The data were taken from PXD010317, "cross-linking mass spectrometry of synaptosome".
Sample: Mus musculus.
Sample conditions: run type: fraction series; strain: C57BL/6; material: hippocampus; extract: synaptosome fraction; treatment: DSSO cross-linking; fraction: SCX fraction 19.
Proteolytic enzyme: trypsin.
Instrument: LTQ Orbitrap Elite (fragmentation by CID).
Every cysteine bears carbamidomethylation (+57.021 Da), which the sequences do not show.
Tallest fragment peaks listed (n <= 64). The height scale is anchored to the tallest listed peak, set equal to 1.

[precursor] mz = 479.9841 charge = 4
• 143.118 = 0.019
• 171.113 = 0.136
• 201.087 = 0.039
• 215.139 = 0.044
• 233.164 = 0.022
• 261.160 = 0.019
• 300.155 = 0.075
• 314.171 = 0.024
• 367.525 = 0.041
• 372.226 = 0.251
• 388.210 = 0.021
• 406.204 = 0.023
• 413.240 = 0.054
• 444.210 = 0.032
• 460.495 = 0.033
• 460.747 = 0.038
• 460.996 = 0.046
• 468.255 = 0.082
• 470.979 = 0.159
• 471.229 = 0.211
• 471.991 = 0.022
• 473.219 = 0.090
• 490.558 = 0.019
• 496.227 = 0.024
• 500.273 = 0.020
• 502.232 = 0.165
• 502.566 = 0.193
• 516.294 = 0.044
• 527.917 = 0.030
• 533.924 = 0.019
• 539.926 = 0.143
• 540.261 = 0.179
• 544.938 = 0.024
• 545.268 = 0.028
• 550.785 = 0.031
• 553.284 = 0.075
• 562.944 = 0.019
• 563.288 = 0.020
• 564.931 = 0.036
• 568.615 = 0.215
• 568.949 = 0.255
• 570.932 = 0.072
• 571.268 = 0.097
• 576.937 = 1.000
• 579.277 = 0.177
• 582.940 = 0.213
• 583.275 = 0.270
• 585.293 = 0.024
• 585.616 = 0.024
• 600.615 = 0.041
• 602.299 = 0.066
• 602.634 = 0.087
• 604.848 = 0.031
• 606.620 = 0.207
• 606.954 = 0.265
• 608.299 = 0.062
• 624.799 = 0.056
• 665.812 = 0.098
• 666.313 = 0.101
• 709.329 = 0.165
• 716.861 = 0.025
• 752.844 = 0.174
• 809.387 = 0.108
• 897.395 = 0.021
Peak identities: 550.785 y8++, 367.525 y8+++, 608.299 y9++ +D, 665.812 y10++ +D, 444.210 y10+++, 709.329 y11++ +S, 473.219 y11+++, 752.844 y12++ +S, 502.232 y12+++, 809.387 y13++ +L, 539.926 y13+++, 582.940 y14+++ +E, 606.620 y15+++ +A, 171.113 b2 +VA, 300.155 b3 +E, 413.240 b4 +L, 500.273 b5 +S, 143.118 a2, 314.171 internal AEL, 502.566 y12+++ iso1, 540.261 y13+++ iso1, 583.275 y14+++ iso1, 606.954 y15+++ iso1, 666.313 y10++ iso1
Candidate: VAELSSDDFHLDRHLY, secure
PTMs: none
Molecular formula: C85H125N23O28
Precursor mass error: +0.4 ppm
Intensity explained: 45%
Backbone bonds with an ion: 8 of 15
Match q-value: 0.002
Precursor neutral mass: 1915.907 Da